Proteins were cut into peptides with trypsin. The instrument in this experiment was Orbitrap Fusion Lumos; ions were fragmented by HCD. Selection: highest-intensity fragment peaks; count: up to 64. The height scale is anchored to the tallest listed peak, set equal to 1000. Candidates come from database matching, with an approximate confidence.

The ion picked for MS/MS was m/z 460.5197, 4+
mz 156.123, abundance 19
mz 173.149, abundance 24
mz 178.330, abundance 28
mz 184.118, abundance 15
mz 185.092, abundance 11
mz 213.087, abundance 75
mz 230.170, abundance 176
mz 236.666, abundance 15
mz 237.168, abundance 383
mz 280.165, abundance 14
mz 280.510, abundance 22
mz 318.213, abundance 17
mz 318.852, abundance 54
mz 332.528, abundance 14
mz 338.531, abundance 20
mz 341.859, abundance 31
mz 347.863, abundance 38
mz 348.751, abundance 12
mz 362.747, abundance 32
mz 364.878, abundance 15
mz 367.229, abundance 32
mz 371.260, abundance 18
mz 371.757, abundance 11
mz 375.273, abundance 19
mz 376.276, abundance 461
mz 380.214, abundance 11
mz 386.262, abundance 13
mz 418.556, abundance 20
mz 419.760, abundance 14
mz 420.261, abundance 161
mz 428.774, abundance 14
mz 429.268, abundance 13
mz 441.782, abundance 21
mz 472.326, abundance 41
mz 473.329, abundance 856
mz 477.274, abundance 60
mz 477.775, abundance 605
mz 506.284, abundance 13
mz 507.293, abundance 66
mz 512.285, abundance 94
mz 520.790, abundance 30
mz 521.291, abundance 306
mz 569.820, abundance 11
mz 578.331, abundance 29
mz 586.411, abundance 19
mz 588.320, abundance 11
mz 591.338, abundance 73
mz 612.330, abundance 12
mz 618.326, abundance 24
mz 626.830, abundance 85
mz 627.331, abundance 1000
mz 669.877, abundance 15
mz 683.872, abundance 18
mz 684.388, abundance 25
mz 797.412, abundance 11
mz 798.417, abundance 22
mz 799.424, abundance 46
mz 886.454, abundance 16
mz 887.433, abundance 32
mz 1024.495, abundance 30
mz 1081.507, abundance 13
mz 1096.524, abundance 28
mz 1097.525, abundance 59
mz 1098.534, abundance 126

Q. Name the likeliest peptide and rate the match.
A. (tmt)-HK(tmt)DDSPDLPK(tmt) (0.99)

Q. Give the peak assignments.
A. 376.276 (y1); 473.329 (y2); 237.168 (y2(2+)); 586.411 (y3); 367.229 (b1); 184.118 (b1(2+)); 362.747 (b2(2+)); 420.261 (b3(2+)); 280.510 (b3(3+)); 477.775 (b4(2+)); 318.852 (b4(3+)); 521.291 (b5(2+)); 347.863 (b5(3+)); 569.820 (b6(2+)); 380.214 (b6(3+)); 627.331 (b7(2+)); 418.556 (b7(3+)); 683.872 (b8(2+)); 512.285 (b5-18(2+)); 618.326 (b7-18(2+)); 185.092 (int(SP)); 213.087 (int(PD)); 588.320 (int(K(tmt)DD)); 230.170 (intact tag)

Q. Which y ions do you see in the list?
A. y1, y2 and y3.